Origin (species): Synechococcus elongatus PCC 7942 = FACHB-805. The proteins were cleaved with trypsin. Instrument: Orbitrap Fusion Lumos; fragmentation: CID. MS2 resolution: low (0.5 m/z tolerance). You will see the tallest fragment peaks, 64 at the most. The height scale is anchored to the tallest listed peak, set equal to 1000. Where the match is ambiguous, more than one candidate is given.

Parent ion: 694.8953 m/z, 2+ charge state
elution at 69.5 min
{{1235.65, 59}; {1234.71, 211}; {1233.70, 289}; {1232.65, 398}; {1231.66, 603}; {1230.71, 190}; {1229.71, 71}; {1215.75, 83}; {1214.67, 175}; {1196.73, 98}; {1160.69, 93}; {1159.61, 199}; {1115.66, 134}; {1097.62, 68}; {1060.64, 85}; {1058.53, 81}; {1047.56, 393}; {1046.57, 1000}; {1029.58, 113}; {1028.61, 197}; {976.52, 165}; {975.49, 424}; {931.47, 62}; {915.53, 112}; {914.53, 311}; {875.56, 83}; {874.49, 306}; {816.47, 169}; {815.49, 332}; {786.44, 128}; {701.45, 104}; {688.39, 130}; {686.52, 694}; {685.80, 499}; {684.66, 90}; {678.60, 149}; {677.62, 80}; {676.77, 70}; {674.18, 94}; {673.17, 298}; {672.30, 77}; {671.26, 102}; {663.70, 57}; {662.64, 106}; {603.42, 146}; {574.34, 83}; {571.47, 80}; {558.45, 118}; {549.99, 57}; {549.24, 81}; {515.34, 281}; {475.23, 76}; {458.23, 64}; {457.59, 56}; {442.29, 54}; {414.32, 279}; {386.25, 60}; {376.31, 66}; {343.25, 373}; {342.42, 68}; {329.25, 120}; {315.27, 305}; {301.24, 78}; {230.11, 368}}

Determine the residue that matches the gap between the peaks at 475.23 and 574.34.
A difference of 99.11 is observed; it matches valine (V), residue mass 99.07.

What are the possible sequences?
(tmt)-IATWNVNSVR (99%)

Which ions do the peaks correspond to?
315.27 (a1); 343.25 (b1); 386.25 (a2); 414.32 (b2); 458.23 (y4-NH3); 475.23 (y4); 515.34 (b3); 574.34 (y5); 685.80 (p-H2O²⁺); 688.39 (y6); 701.45 (b4); 815.49 (b5); 816.47 (b5 M+1); 874.49 (y7); 875.56 (y7 M+1); 914.53 (b6); 915.53 (b6 M+1); 975.49 (y8); 976.52 (y8 M+1); 1028.61 (b7); 1029.58 (b7 M+1); 1046.57 (y9); 1047.56 (y9 M+1); 1097.62 (b8-H2O); 1115.66 (b8); 1196.73 (b9-H2O); 1214.67 (b9); 1215.75 (b9 M+1)

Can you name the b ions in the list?
b1, b2, b3, b4, b5, b6, b7, b8 and b9.

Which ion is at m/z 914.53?
Ion: b6. m/z: 914.53. Corresponds to the first 6 residues (IATWNV), charge 1+.